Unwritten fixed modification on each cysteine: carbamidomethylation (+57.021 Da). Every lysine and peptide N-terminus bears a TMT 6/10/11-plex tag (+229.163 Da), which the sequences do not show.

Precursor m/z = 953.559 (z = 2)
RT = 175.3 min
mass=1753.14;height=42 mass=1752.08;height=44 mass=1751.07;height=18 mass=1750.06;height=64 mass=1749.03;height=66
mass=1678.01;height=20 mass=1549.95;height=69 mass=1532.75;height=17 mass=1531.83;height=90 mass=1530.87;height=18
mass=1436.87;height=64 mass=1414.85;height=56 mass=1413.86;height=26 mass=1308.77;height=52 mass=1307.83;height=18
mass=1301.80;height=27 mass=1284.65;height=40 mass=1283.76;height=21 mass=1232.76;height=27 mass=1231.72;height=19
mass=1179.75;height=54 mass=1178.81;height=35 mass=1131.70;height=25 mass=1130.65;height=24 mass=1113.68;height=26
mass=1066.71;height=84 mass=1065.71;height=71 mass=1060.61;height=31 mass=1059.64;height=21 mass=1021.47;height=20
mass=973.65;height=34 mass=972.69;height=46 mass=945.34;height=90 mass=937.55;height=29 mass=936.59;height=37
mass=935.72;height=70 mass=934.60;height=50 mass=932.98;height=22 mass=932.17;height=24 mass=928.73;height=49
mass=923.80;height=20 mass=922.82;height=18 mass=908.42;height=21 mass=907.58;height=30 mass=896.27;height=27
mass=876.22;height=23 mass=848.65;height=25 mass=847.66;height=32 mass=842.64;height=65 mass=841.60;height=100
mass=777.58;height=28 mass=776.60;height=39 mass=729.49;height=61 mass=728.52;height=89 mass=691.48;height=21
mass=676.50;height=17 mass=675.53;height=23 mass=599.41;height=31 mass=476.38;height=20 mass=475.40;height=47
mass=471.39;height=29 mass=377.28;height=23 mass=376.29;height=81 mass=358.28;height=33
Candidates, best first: {"QLQEIMSATSIVK": 0.99}
Mods: only the fixed ones
Monoisotopic mass: 1905.1011 Da
Explained intensity: 43%
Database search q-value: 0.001
Residues whose order the peaks leave open: S10-I11
Explained peaks: y1 at 376.29; y2 at 475.40; y4 at 675.53; y5 at 776.60; y6 at 847.66; y7 at 934.60; y8 at 1065.71; y9 at 1178.81; y10 at 1307.83; b1 at 358.28; b2 at 471.39; b3 at 599.41; b4 at 728.52; b5 at 841.60; b6 at 972.69; b7 at 1059.64; b8 at 1130.65; b9 at 1231.72; b12 at 1530.87; b8-NH3 at 1113.68; b10-NH3 at 1301.80; b11-H2O at 1413.86; b11-NH3 at 1414.85; y1 isotope at 377.28; y2 isotope at 476.38; b5 isotope at 842.64; b6 isotope at 973.65

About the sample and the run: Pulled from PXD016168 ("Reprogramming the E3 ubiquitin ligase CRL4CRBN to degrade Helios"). The sample was obtained from Homo sapiens. The peptides come from proteins digested with trypsin. Instrument: Orbitrap Fusion Lumos; fragmentation: CID. The fragment scans are low resolution (about ±0.5 m/z).